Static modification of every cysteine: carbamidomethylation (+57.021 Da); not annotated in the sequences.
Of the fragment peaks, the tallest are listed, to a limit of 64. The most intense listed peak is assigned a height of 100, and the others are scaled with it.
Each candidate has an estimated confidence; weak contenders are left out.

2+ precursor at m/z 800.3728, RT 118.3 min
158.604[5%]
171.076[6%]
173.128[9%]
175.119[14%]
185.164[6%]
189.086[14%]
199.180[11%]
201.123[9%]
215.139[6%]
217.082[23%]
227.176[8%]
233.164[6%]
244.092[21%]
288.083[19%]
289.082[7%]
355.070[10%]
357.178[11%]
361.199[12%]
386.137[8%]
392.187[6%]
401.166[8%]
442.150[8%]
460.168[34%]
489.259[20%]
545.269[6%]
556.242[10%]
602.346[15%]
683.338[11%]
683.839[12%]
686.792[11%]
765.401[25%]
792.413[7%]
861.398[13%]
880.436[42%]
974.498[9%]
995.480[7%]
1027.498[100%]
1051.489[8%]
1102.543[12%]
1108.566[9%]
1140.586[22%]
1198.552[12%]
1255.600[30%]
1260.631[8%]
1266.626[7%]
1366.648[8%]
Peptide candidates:
1. SEQDIFDYIQWR - 99%
Mods: none
Theoretical neutral mass: 1598.7365 Da
Share of listed intensity explained: 63%
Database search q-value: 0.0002
Neutral mass: 1598.731 Da
Residues whose order the peaks leave open: S1-E2
Fragment assignments: {"y7": 1027.498, "y6": 880.436, "b4": 460.168, "y9": 1255.600, "y5": 765.401, "b2": 217.082, "y8": 1140.586, "internal QD": 244.092, "y3": 489.259, "y4": 602.346, "y1": 175.119, "a2": 189.086, "y2": 361.199, "y10-H2O 2+ M+1": 683.839, "internal QDI": 357.178, "y10-H2O 2+": 683.338, "y10-NH3": 1366.648, "b4-H2O": 442.150}

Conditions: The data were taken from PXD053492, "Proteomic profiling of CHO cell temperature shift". This sample is of Cricetulus griseus origin. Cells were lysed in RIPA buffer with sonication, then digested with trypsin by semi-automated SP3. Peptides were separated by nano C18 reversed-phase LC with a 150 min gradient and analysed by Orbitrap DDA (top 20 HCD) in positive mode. Sample conditions: strain: CHO-K1 (monoclonal antibody producing); material: cells; medium: SFM-II; treatment: 37 °C (no shift). Enzyme: trypsin. The spectra come from Orbitrap Eclipse, and fragmentation was by HCD.